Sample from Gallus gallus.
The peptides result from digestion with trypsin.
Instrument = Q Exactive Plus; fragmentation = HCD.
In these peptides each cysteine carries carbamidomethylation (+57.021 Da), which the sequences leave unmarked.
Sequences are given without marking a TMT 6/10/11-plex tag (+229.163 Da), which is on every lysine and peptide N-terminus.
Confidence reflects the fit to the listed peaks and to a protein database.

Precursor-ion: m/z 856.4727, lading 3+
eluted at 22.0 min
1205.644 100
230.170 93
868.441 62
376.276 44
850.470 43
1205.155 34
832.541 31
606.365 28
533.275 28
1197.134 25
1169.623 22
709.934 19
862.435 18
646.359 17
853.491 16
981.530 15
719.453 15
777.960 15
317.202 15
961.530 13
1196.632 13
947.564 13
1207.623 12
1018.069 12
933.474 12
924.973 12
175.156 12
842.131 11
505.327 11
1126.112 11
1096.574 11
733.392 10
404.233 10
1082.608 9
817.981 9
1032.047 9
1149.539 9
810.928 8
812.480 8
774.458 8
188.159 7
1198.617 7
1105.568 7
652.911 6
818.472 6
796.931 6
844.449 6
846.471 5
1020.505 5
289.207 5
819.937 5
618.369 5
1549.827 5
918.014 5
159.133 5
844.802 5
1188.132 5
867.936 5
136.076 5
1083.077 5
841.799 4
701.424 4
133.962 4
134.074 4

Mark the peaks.
230.17 cleaved tag; 289.21 a1; 317.20 b1; 376.28 y1; 404.23 b2; 505.33 y2; 533.28 b3; 606.37 y3; 618.37 a4; 646.36 b4; 652.91 y7++; 701.42 y8-NH3++; 709.93 y8++; 719.45 y4; 733.39 b5; 774.46 y9++; 810.93 b11++; 817.98 y10++; 832.54 y5; 850.47 precursor-H2O+++; 853.49 y11++; 862.44 b6; 868.44 b12++; 918.01 y12++; 924.97 b13++; 933.47 b7; 947.56 y6; 961.53 y13++; 981.53 b14++; 1018.07 y14++; 1020.51 b8; 1032.05 b15++; 1082.61 y15++; 1096.57 b16++; 1126.11 y16++; 1149.54 b9

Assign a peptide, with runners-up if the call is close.
SSELSEASENKDLLTEK
Probability correct: 0.99

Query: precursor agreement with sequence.
Error in ppm: +0.6 (calculated m/z 856.4722).